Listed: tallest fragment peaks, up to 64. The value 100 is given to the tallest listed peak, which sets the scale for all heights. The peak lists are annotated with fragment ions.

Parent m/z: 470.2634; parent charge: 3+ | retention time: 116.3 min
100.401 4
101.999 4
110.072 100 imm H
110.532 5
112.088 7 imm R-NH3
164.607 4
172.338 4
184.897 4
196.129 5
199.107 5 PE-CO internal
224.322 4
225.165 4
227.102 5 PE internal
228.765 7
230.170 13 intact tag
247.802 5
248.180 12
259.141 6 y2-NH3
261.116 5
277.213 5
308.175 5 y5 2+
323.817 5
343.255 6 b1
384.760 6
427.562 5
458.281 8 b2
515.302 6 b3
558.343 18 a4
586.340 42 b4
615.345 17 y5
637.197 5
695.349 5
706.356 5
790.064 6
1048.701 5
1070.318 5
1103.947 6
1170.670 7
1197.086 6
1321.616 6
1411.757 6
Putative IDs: {"(tmt)-LDGAHAPELTR": "probable"}
Modified residues: a TMT 6/10/11-plex tag on the N-terminus | Calculated mass: 1407.7673 Da | Matched intensity: 62% | Bond coverage: 5 of 10 | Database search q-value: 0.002 | Organism: Oryctolagus cuniculus | Observed mass: 1407.768 Da | Order taken from the database: H5-A6, P7-R11

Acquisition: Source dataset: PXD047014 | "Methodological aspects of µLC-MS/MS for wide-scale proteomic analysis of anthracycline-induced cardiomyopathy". The material is from Oryctolagus cuniculus. Digestion protease: trypsin. Data were collected with HCD fragmentation on Q Exactive.